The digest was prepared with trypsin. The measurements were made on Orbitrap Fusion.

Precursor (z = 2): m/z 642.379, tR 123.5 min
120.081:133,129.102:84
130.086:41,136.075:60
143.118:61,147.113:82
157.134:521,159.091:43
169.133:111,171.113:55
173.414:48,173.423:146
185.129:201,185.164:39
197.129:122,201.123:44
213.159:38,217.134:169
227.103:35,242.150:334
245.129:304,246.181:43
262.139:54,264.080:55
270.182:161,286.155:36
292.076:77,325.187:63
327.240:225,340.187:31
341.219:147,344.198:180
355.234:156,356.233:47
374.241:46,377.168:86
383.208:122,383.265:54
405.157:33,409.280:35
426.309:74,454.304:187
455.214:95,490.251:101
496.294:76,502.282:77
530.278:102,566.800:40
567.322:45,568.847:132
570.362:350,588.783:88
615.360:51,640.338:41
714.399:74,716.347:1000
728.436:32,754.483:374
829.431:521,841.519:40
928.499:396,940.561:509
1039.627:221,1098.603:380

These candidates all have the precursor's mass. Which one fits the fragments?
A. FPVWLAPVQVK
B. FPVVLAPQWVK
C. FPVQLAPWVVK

Selected: A, FPVWLAPVQVK. For the b and y ions, the match counts are 12 for A, 7 for B and 7 for C.

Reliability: very high, 99%
Assigned peaks: y8 940.561, y7 754.483, y5 570.362, b2 245.129, y9 1039.627, b3 344.198, a2 217.134, imm(F) 120.081, y10²⁺ 568.847, int(PVW) 383.208, b4 530.278, y1-H2O 129.102, y1 147.113, a4 502.282, int(PVWL) 496.294, b6 714.399, int(PVQ) 325.187, y3-H2O 356.233, y3 374.241, imm(W) 159.091, y2 246.181, y1-NH3 130.086